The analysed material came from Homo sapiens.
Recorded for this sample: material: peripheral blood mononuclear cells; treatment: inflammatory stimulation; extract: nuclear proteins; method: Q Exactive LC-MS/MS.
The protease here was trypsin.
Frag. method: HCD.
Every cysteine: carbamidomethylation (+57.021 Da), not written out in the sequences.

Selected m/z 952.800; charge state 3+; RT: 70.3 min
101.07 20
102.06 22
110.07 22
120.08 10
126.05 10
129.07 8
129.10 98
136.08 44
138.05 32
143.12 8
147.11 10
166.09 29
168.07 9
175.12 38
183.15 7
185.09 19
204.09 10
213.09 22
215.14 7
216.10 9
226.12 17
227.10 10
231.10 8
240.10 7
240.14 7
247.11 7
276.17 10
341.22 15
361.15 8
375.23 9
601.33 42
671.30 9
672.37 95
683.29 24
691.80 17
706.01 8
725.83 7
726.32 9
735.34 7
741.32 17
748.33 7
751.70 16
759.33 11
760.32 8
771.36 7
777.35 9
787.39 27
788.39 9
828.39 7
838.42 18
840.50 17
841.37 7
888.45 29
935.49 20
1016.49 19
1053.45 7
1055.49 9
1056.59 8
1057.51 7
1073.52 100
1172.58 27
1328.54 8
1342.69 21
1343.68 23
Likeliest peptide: ETEQDRPSQNNTIGLVGQTDAPEVTR with an M+1 precursor
P(correct): 0.90
Molecular formula: C116H191N37O47; Calculated monoisotopic mass: 2854.3693 Da; Explained intensity: 51%; Protein match: Integrator complex subunit 2 (INTS2, Q9H0H0)
Fragment ions: 175.12 [y1+ +R], 276.17 [y2+ +T], 375.23 [y3+ +V], 601.33 [y5+ +PE], 672.37 [y6+ +A], 787.39 [y7+ +D], 888.45 [y8+ +T], 1016.49 [y9+ +Q], 1073.52 [y10+ +G], 1172.58 [y11+ +V], 1342.69 [y13+ +GL], 231.10 [b2+ +ET], 759.33 [b6+], 213.09 [b2-H2O+], 741.32 [b6-H2O+], 1053.45 [b9-H2O+], 691.80 [b12-H2O++], 748.33 [b13-H2O++], 777.35 [b14-NH3++], 102.06 [a1+], 185.09 [internal PS], 215.14 [internal TI], 216.10 [internal SQ], 227.10 [internal PE], 101.07 [imm. Q]